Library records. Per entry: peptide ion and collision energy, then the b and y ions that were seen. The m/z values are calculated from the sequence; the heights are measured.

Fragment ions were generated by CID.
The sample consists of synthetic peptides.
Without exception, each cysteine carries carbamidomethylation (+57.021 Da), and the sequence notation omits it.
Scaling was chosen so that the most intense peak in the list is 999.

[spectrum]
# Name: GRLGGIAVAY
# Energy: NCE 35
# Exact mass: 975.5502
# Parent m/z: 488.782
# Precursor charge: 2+
mz,Intensity,ion
182.0812,410,y1
253.1183,579,y2
313.1927,10,b7^2
352.1867,70,y3
362.7269,140,b8^2
384.2354,320,b4
398.2454,999,b9^2
423.2238,70,y4
554.3409,90,b6
625.3780,130,b7
724.4464,939,b8
795.4835,709,b9

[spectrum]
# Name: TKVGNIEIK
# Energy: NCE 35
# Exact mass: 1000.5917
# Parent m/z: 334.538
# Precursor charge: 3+
mz,Intensity,ion
130.6021,40,y2^2
147.1128,120,y1
193.6235,320,b4^2
195.1234,40,y3^2
230.1499,200,b2
250.6450,160,b5^2
251.6654,380,y4^2
260.1969,599,y2
307.1870,300,b6^2
308.6869,80,y5^2
386.2398,999,b4
389.2395,779,y3
428.2504,80,b8^2
450.7793,519,y8^2
500.2827,160,b5
502.3235,300,y4
613.3668,40,b6
616.3665,60,y5
673.3879,40,y6

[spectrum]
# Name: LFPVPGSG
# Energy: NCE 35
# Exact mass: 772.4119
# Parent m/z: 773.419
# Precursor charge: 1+
mz,Intensity,ion
261.1598,40,b2
317.1456,999,y4
358.2125,70,b3
457.2809,240,b4
513.2667,779,y6
554.3337,10,b5
611.3552,60,b6
660.3351,60,y7
698.3872,90,b7